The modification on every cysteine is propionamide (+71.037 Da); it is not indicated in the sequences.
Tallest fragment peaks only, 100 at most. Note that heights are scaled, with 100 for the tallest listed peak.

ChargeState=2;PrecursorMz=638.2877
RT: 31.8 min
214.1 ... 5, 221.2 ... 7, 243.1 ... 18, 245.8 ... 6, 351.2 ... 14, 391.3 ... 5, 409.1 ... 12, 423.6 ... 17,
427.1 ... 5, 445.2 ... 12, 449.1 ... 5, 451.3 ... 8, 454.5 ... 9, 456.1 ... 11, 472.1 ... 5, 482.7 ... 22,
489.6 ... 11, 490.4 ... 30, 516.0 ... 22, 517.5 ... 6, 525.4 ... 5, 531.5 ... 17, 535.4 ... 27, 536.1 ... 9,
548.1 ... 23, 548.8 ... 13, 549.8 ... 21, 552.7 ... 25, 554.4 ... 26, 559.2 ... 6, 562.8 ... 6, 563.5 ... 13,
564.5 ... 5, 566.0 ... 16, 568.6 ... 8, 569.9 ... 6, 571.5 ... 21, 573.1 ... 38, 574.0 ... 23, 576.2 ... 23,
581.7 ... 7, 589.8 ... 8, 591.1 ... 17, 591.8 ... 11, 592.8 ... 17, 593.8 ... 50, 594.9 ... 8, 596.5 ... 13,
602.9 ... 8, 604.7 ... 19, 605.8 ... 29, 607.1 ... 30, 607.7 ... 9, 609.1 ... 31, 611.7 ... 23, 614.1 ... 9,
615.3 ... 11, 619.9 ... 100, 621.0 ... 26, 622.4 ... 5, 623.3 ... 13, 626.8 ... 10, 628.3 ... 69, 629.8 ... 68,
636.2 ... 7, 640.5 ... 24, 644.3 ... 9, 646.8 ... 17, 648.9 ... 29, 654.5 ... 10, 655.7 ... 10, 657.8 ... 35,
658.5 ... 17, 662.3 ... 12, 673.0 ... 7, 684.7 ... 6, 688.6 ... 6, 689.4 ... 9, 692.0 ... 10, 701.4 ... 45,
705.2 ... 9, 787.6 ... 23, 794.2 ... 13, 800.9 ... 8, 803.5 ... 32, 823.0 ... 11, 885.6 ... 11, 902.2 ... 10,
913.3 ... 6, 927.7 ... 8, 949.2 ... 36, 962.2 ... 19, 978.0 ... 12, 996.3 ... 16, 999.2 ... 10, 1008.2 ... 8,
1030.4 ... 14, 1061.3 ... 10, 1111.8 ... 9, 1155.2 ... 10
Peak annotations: 902.2 = y7, 1030.4 = y8 +K, 516.0 = y8(2+), 573.1 = y9(2+) +N, 576.2 = b5, 705.2 = b6 +E, 391.3 = y3-17, 472.1 = b4-17, 559.2 = b5-17
Match: MNKDSEYNFK, 0.95
PTMs: none; Precursor mass error: +0.6 ppm; Bond coverage: 5 of 9; Protein: Uncharacterized protein (Defa_18880, A0ABQ0E9G7); Organism: Desulfovibrio falkowii; Observed mass: 1274.561 Da

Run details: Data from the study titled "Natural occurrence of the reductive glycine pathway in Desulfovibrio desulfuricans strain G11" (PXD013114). The sample was sourced from Desulfovibrio falkowii. Experimental condition: strain: G11 (DSM 7057); material: cells; medium: heterotrophic (acetate/H2/CO2/sulphate); time: late exponential phase. Protease for the digest: trypsin. The peptide ions were fragmented by CID; the mass spectrometer was LTQ Orbitrap. Fragment masses are of low resolution, good to about 0.5 m/z.